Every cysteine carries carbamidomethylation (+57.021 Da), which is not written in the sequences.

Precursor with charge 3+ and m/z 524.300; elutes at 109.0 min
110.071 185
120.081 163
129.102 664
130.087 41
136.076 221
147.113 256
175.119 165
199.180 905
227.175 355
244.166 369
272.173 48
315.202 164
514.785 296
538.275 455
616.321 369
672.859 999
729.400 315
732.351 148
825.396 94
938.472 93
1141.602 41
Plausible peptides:
#1 ILIGVHIEKEYEK 99%
Modifications: none
Chemical formula: C73H119N17O21
Intensity explained: 78%
Backbone bonds with an ion: 7 of 12
From protein: Paraquat-inducible protein B (PP_0599, Q88Q96)
Taxon: Pseudomonas putida
Order not shown by the fragments: G4-V5, E8-E12
Identified fragments:
y1	147.113
y6	825.396
y7	938.472
y8++	538.275
y10++	616.321
y11++	672.859
y12++	729.400
b2	227.175
y1-H2O	129.102
y1-NH3	130.087
a2	199.180
Imm-H	110.071
Imm-Y	136.076

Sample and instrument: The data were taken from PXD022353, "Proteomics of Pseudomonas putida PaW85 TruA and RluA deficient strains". The biological source of the sample is Pseudomonas putida KT2440. Digest: trypsin. Which instrument? LTQ Orbitrap XL.